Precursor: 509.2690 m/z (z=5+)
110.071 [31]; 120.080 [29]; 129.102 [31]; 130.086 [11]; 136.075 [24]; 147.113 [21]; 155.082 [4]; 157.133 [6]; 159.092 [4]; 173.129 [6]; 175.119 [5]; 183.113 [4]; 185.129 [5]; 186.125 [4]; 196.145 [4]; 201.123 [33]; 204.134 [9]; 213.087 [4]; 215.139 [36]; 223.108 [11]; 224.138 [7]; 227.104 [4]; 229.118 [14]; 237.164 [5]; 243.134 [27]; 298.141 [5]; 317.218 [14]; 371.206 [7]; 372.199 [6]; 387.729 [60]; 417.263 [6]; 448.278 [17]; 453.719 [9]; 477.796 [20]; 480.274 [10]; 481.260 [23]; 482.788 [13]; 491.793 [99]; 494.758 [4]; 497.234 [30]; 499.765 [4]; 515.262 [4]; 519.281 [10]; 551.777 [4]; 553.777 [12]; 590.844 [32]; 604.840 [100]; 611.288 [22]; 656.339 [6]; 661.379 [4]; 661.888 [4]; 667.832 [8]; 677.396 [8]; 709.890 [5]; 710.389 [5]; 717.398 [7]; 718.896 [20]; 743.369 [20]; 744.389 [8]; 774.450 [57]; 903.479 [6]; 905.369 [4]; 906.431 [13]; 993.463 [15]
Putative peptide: RLLGLRGESPELDLSYSHSDLGK
How sure: 0.99
Modifications: none | Precursor error: -4.0 ppm | Explained intensity: 66% | Backbone bonds with an ion: 14 of 22 | Observed mass: 2541.309 Da | Residues whose order the peaks leave open: R1-R6, G7-E8, P10-E11, S19-D20
Peak annotations: imm H at 110.07 | y(1)-18 at 129.10 | y(1)-17 at 130.09 | imm Y at 136.08 | y(1) at 147.11 | int LS-28 at 173.13 | int LS-18 at 183.11 | y(2)-18 at 186.13 | int LS at 201.12 | y(2) at 204.13 | int EL-28 at 215.14 | int PE at 227.10 | int LD at 229.12 | b(6)^3 at 237.16 | int EL at 243.13 | y(3) at 317.22 | b(8)^2 at 448.28 | y(8)^2 at 453.72 | b(9)-18^2 at 482.79 | b(9)^2 at 491.79 | y(9)^2 at 497.23 | y(5) at 519.28 | y(10)^2 at 553.78 | b(11)^2 at 604.84 | y(11)^2 at 611.29 | y(6) at 656.34 | b(12)^2 at 661.38 | y(12)^2 at 667.83 | b(13)-18^2 at 709.89 | b(13)-17^2 at 710.39 | b(13)^2 at 718.90 | y(7) at 743.37 | y(8) at 906.43 | y(9) at 993.46

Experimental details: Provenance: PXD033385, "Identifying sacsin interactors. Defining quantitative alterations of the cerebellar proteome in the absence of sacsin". The study's record names Homo sapiens and Mus musculus. Sample conditions: strain: C57BL/6; material: cerebellum; genotype: wild type; extract: whole tissue lysate (8 M urea); method: Orbitrap Exploris 480. The proteins underwent trypsin digestion. Fragmentation: HCD.